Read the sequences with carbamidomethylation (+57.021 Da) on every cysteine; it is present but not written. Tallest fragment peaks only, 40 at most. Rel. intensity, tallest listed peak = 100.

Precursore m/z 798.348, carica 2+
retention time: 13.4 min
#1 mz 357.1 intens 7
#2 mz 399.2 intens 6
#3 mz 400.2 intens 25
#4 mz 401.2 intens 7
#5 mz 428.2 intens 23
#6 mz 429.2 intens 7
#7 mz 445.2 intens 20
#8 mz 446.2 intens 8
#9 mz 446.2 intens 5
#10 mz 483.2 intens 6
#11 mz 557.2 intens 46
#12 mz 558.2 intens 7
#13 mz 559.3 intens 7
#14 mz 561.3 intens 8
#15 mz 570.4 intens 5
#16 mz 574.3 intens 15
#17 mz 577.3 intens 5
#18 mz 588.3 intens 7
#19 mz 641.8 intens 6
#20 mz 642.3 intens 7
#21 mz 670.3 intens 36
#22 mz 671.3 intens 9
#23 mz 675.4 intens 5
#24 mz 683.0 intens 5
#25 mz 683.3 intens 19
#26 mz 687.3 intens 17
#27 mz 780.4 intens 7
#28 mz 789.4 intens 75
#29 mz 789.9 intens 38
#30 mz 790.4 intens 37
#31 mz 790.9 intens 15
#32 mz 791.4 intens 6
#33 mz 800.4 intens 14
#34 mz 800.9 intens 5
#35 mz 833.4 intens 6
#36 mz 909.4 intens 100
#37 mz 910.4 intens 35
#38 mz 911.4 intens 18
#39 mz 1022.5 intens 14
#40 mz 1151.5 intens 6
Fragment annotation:
- 428.2: b4-NH3
- 429.2: b4-NH3 isotope
- 445.2: b4
- 446.2: b4 isotope
- 557.2: b5-NH3
- 558.2: b5-NH3 isotope
- 574.3: b5
- 670.3: b6-NH3
- 671.3: b6-NH3 isotope
- 683.3: y6
- 687.3: b6
- 789.4: precursor-H2O++
- 909.4: y8
- 910.4: y8 isotope
- 1022.5: y9
- 1151.5: y10
Interpretation: QCGVELPEGGYCAR (high, 90%)
Mods: only the fixed ones | Explained intensity: 63% | Protein: SAGA complex subunit SGF73 (SGF73, P53165) | Location: 232-245 | Observed mass: 1594.681 Da | Order not shown by the fragments: Q1-V4, P7-E8, G9-R14

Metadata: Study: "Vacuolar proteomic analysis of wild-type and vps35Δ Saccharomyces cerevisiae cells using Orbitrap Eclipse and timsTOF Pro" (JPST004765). Organism(s): Saccharomyces cerevisiae. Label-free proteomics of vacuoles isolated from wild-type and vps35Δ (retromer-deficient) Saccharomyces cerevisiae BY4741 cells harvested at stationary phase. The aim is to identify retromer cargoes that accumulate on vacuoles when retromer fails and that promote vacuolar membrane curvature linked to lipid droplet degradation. Sample conditions: strain: BY4741; material: isolated vacuoles; genotype: vps35 deletion; time: stationary phase. The peptides come from proteins digested with trypsin. The fragment scans are low resolution (about ±0.5 m/z).